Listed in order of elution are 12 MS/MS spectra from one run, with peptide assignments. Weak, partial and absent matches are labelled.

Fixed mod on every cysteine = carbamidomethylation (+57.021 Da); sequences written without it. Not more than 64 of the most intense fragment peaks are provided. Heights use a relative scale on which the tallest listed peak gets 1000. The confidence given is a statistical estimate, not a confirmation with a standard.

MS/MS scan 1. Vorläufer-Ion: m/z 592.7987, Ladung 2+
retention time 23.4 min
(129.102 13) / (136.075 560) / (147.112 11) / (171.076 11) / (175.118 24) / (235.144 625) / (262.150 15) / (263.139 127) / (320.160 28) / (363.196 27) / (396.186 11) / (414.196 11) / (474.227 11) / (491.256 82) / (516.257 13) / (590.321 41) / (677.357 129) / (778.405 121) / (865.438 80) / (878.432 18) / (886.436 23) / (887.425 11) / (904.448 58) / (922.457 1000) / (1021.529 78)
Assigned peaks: 136.08 imm Y, 175.12 y1, 235.14 a2, 262.15 y2, 263.14 b2, 320.16 b3, 363.20 y3, 474.23 y4-17, 491.26 y4, 590.32 y5, 677.36 y6, 778.41 y7, 865.44 y8, 904.45 y9-18, 922.46 y9, 1021.53 y10
Best candidate: YVGSTSVQTSR (prob. 0.99)
Monoisotopic mass: 1183.5833 Da; Cleavages seen: 10 of 10; Termini: one end was not made by the enzyme

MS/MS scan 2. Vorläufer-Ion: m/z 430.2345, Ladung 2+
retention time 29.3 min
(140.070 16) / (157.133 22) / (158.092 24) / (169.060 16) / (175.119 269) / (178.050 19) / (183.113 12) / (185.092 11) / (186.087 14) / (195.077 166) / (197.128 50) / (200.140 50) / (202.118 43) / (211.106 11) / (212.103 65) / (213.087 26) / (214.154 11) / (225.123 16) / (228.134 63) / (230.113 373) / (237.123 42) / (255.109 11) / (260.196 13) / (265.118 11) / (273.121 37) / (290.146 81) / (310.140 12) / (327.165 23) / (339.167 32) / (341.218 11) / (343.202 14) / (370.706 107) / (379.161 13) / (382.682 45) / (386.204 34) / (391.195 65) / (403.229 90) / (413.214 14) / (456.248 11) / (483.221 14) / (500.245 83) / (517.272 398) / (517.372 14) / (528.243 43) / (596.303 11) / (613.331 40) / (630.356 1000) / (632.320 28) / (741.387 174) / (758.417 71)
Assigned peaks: 158.09 y1-17, 175.12 y1, 200.14 int(LN-28), 202.12 a2, 212.10 b2-18, 213.09 b2-17, 228.13 int(LN), 230.11 b2, 273.12 y2-17, 290.15 y2, 341.22 int(LNL), 343.20 b3, 370.71 y6-18^2, 386.20 y3-17, 403.23 y3, 456.25 int(LNLD), 500.25 y4-17, 517.27 y4, 613.33 y5-17, 630.36 y5, 741.39 y6-17, 758.42 y6
Best candidate: TQLNLDR (prob. 0.99)
Monoisotopic mass: 858.4559 Da; Cleavages seen: 6 of 6; Termini: one end was not made by the enzyme

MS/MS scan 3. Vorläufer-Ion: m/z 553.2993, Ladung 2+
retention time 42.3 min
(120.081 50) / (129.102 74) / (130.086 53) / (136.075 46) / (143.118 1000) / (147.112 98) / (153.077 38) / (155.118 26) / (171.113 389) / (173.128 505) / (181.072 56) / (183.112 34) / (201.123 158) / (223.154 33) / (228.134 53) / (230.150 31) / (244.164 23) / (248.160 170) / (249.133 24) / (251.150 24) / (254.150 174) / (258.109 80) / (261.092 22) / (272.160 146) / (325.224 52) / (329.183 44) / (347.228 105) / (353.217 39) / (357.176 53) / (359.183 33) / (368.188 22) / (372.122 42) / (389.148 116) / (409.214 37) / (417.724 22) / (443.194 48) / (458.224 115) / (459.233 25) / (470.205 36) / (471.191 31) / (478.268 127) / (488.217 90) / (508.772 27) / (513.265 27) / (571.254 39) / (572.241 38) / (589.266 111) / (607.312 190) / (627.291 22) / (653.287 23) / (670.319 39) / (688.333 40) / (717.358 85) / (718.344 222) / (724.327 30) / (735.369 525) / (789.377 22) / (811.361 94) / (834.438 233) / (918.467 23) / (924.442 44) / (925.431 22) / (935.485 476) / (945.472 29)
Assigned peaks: 129.10 y1-18, 130.09 y1-17, 143.12 a2, 147.11 y1, 171.11 b2, 173.13 int(VT-28), 183.11 int(VT-18), 201.12 int(VT), 228.13 int(VQ), 230.15 y2-18, 244.16 a3, 248.16 y2, 254.15 b3-18, 258.11 int(QE), 261.09 int(EM), 272.16 b3, 329.18 int(TVQ), 347.23 y3, 353.22 b4-18, 357.18 int(VQE), 359.18 y6-18^2, 368.19 y6^2, 389.15 int(QEM), 417.72 y7^2, 458.22 int(TVQE), 478.27 y4, 488.22 int(VQEM), 508.77 y9-18^2, 607.31 y5, 717.36 y6-18, 718.34 y6-17, 735.37 y6, 834.44 y7, 918.47 y8-17, 935.49 y8
Best candidate: AVTVQEMVTK (prob. 0.99)
Monoisotopic mass: 1104.5849 Da; Cleavages seen: 8 of 9; Termini: one end was not made by the enzyme

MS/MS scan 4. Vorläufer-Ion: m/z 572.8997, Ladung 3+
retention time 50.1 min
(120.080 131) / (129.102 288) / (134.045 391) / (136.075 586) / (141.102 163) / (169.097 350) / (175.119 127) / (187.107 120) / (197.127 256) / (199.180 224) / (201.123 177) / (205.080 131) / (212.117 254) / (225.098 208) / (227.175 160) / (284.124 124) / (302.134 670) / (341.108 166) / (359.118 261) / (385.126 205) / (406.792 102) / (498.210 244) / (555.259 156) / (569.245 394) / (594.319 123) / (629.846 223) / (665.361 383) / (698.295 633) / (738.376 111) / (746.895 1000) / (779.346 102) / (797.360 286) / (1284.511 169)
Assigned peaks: 134.05 y1, 205.08 y2, 225.10 b2, 284.12 y3-18, 302.13 y3, 341.11 int(END-18), 359.12 int(END), 385.13 b3, 498.21 b4, 569.25 b5, 698.30 b6, 779.35 b7-18, 797.36 b7, 1284.51 b11
Best candidate: SHCIAEVENDEMPAD (prob. 0.99)
Monoisotopic mass: 1715.6767 Da; Cleavages seen: 10 of 14; Termini: one end was not made by the enzyme

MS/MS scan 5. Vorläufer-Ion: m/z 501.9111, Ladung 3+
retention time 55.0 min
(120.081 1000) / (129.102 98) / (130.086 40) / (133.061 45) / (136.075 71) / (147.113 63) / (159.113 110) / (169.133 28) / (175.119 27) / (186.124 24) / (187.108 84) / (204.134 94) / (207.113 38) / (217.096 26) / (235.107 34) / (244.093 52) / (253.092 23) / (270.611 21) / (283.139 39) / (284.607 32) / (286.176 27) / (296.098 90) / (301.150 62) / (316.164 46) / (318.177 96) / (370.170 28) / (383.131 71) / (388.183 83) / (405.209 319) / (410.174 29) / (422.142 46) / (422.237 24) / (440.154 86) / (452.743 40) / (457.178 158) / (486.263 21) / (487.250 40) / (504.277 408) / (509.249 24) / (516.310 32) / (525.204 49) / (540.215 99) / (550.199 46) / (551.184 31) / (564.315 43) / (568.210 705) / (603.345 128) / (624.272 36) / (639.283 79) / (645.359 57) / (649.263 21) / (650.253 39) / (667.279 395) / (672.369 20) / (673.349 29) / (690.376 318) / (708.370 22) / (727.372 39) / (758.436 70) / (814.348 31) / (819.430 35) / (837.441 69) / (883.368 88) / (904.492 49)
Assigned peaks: 120.08 imm F, 129.10 y1-18, 130.09 y1-17, 147.11 y1, 186.12 y2-18, 187.11 y2-17, 204.13 y2, 207.11 int(FS-28), 217.10 int(FS-18), 235.11 int(FS), 284.61 b5^2, 286.18 int(SVV), 296.10 b2, 301.15 y3-17, 318.18 y3, 383.13 b3, 388.18 y4-17, 405.21 y4, 422.14 b4-18, 440.15 b4, 486.26 y5-18, 487.25 y5-17, 504.28 y5, 540.22 a5, 550.20 b5-18, 551.18 b5-17, 568.21 b5, 603.35 y6, 639.28 a6, 649.26 b6-18, 650.25 b6-17, 667.28 b6, 672.37 y7-18, 673.35 y13^2, 690.38 y7, 814.35 b7, 819.43 y8-18, 837.44 y8, 883.37 b8-18
Best candidate: (+43.01)-DHSGQVFSVVSNGK (prob. 0.90)
Monoisotopic mass: 1502.7114 Da; Cleavages seen: 13 of 13

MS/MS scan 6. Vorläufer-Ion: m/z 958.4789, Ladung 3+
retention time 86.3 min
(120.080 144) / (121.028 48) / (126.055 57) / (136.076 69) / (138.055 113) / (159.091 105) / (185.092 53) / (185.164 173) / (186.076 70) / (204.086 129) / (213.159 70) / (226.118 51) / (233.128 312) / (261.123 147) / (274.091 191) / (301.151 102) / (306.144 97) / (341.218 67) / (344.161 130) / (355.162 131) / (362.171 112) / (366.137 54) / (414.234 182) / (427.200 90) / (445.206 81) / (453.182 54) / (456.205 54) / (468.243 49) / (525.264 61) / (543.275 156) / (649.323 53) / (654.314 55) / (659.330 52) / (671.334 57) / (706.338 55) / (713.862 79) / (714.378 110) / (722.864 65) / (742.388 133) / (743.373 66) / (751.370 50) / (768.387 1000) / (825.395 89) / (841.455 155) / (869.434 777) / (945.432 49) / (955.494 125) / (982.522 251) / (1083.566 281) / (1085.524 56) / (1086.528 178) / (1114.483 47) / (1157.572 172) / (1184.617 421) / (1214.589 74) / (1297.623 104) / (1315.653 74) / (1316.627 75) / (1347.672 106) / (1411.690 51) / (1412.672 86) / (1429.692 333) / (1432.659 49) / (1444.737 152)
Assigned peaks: 136.08 imm Y, 185.16 a2, 213.16 b2, 226.12 int(PQ), 233.13 int(PY-28), 261.12 int(PY), 301.15 y3, 341.22 b3, 344.16 int(PYT-18), 355.16 int(PQE), 362.17 int(PYT), 414.23 y4, 456.21 int(TPQE), 468.24 int(PQEI), 525.26 y5-18, 543.28 y5, 649.32 b12-18^2, 654.31 y6-17, 671.33 y6, 706.34 b13-18^2, 713.86 y13-18^2, 722.86 y13^2, 742.39 b6, 751.37 y7-17, 768.39 y7, 841.46 b7, 869.43 y8, 955.49 b8, 982.52 y9, 1083.57 y10, 1086.53 b9, 1157.57 b10, 1184.62 y11, 1214.59 b11, 1297.62 b12-18, 1315.65 b12, 1347.67 y12, 1411.69 b13-18, 1412.67 b13-17, 1429.69 b13, 1444.74 y13
Best candidate: IVQTYHVNMAGTNPYTTITPQEIN(-17.03)GK (prob. 0.70)

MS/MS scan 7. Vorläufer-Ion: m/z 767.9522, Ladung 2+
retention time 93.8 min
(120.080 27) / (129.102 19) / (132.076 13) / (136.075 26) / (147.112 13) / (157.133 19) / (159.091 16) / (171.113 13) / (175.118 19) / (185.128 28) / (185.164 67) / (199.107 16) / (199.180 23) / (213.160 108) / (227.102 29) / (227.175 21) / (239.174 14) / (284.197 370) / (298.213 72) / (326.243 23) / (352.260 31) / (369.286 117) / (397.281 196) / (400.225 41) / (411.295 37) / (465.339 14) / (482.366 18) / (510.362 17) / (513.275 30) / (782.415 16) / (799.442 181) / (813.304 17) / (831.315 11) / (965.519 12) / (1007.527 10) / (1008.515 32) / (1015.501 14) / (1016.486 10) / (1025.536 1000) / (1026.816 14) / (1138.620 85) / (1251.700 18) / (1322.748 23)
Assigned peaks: 157.13 int(AL-28), 171.11 int(VA), 175.12 y1, 185.13 int(AL), 185.16 a2, 199.11 int(PE-28), 199.18 int(LI-28), 213.16 b2, 227.10 int(PE), 227.18 int(LI), 284.20 b3, 298.21 int(ALI), 369.29 a4, 397.28 b4, 400.23 y7^2, 482.37 a5, 510.36 b5, 513.28 y9^2, 782.42 y7-17, 799.44 y7, 1007.53 y9-18, 1008.52 y9-17, 1025.54 y9, 1138.62 y10, 1251.70 y11, 1322.75 y12
Best candidate: LVALIPEPSAQQLR (prob. 0.90)
Monoisotopic mass: 1533.8879 Da; Cleavages seen: 6 of 13; Termini: one end was not made by the enzyme

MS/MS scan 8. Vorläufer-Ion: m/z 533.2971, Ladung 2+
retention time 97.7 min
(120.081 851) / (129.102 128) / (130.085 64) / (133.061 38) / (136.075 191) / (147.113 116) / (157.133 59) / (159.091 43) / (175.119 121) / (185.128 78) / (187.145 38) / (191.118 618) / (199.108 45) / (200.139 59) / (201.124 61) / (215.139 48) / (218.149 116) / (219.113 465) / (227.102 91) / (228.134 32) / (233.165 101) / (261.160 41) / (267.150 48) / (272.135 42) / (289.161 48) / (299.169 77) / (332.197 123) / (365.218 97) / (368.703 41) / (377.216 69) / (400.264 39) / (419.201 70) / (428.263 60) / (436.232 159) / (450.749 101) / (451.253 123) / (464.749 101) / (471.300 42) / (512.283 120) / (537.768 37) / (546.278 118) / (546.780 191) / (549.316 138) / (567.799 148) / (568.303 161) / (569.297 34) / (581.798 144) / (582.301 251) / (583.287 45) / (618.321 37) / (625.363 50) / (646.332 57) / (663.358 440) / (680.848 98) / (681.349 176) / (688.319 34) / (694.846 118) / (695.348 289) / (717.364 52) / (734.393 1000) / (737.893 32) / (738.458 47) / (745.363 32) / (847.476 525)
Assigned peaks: 120.08 imm F, 157.13 int(IA-28), 175.12 y1, 185.13 int(IA), 191.12 a2, 200.14 int(NL-28), 219.11 b2, 228.13 int(NL), 233.17 int(FI-28), 261.16 int(FI), 272.14 y2-17, 289.16 y2, 299.17 int(IAN), 332.20 b3, 419.20 y3-17, 436.23 y3, 549.32 y4, 646.33 y5-17, 663.36 y5, 717.36 y6-17, 734.39 y6, 847.48 y7
Best candidate: AFIANLFNR (prob. 0.99)
Monoisotopic mass: 1064.5767 Da; Cleavages seen: 7 of 8; Termini: one end was not made by the enzyme

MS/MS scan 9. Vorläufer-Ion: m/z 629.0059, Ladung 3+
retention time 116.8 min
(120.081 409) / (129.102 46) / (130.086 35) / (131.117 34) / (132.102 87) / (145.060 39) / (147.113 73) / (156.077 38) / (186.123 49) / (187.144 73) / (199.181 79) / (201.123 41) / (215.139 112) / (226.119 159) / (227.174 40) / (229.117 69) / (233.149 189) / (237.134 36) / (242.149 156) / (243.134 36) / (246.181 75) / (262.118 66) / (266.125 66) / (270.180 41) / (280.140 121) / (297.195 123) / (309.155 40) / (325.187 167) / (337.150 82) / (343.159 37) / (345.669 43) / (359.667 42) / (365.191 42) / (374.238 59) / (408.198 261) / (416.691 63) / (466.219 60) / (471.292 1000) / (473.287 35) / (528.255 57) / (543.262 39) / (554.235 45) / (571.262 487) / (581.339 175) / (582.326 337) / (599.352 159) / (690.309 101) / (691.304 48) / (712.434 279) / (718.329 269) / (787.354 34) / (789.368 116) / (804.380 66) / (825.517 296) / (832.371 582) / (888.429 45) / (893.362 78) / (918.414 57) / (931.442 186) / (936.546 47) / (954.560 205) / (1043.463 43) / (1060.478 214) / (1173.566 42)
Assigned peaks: 120.08 imm F, 129.10 y1-18, 130.09 y1-17, 147.11 y1, 199.18 int(LI-28), 201.12 int(VE-28), 215.14 int(EL-28), 226.12 int(QP), 227.17 int(LI), 229.12 int(VE), 242.15 int(IQ), 243.13 int(EL), 246.18 y2, 262.12 int(FN), 266.13 int(HQ), 280.14 b2, 325.19 int(PGAV), 343.16 int(NVE), 359.67 b5^2, 374.24 y4, 408.20 b3, 416.69 b6^2, 466.22 b7^2, 471.29 y5, 554.24 b4-17, 571.26 b4, 582.33 y6-17, 599.35 y6, 712.43 y7, 718.33 b5, 804.38 a6, 825.52 y8, 832.37 b6, 931.44 b7, 936.55 y9-18, 954.56 y9, 1043.46 b8-17, 1060.48 b8, 1173.57 b9
Best candidate: (+43.01)-VHQYFNVELIQPGAVK (prob. 0.85)
Monoisotopic mass: 1883.9894 Da; Cleavages seen: 13 of 15

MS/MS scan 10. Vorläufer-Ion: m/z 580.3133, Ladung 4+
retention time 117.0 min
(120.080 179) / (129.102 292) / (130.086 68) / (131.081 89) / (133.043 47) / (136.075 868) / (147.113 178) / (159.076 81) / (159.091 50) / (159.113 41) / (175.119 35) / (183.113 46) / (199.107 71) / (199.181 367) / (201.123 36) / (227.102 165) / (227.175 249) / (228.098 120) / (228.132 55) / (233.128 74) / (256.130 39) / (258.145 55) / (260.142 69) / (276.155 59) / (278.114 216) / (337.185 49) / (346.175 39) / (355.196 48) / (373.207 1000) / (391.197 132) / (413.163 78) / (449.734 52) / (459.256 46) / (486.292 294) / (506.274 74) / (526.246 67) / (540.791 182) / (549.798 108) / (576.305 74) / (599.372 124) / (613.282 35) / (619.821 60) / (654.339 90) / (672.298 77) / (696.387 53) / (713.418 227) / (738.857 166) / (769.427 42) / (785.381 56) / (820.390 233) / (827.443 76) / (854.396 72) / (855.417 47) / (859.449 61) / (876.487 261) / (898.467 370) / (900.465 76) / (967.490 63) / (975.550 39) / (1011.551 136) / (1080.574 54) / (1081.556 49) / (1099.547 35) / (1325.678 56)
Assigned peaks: 129.10 y1-18, 130.09 y1-17, 131.08 int(SA-28), 136.08 imm Y, 147.11 y1, 159.08 int(SA), 183.11 int(LS-18), 199.11 int(PE-28), 199.18 a2, 201.12 int(LS), 227.10 int(PE), 227.18 b2, 228.13 int(NL), 258.15 y2-18, 260.14 int(MK), 276.16 y2, 278.11 int(YN), 355.20 y3-18, 373.21 y3, 391.20 int(YNL), 413.16 int(PDAE), 449.73 b8^2, 486.29 y4, 506.27 b9^2, 526.25 int(PDAEL), 540.79 b10-18^2, 549.80 b10^2, 576.31 b11-18^2, 599.37 y5, 613.28 int(PDAELS), 619.82 b12-18^2, 654.34 y12^2, 696.39 y6-17, 713.42 y6, 769.43 b7, 859.45 y7-17, 876.49 y7, 898.47 b8, 975.55 y8, 1011.55 b9, 1080.57 b10-18, 1081.56 b10-17, 1325.68 b13-18
Best candidate: LLMKPDAELSASSVYNLLPEK (prob. 0.99)
Monoisotopic mass: 2317.2239 Da; Cleavages seen: 13 of 20; Termini: one end was not made by the enzyme

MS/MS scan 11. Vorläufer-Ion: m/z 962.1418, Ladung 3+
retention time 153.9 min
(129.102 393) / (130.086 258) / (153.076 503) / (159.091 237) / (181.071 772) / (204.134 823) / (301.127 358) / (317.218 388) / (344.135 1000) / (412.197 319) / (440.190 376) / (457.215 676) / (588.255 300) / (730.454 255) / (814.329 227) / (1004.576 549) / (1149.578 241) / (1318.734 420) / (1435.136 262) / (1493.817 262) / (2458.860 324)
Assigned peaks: 129.10 y1-18, 130.09 y1-17, 153.08 a1, 159.09 imm W, 181.07 b1, 204.13 y2, 317.22 y3, 344.14 b2, 457.22 b3, 588.26 b4, 1004.58 y9, 1318.73 y12
Best candidate: (+43.01)-HYLMWGLSSDFWGEKPNLSYIIGK (prob. 0.40)

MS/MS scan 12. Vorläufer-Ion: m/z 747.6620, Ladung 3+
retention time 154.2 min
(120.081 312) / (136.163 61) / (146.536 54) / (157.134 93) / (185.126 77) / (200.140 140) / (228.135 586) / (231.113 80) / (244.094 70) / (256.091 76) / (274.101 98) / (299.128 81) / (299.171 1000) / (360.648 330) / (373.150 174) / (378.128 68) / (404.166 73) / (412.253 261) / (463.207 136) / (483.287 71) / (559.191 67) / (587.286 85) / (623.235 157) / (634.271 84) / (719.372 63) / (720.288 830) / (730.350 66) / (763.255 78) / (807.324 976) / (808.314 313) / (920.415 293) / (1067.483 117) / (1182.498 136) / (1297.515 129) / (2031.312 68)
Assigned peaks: 120.08 imm F, 157.13 int(IA-28), 185.13 int(IA), 200.14 a2, 228.14 b2, 244.09 int(QD), 256.09 int(ASD-18), 274.10 int(ASD), 299.17 b3, 360.65 y6^2, 378.13 int(DDF), 404.17 y7^2, 412.25 b4, 463.21 y4, 483.29 b5, 623.24 y5, 720.29 y6, 807.32 y7, 920.42 y8, 1067.48 y9, 1182.50 y10, 1297.52 y11
Best candidate: (+43.01)-AIAIASDMQDDFISPCGACR (prob. 0.90)
Monoisotopic mass: 2239.9660 Da; Cleavages seen: 12 of 19

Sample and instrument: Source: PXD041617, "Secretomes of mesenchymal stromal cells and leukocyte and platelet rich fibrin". Material from Homo sapiens was analysed. Sample details: material: L-PRF conditioned medium; extract: conditioned medium, 3 kDa ultrafiltration. Enzymatic digestion was performed using trypsin. The fragmentation method was HCD, and the measurements were made on LTQ Orbitrap Elite.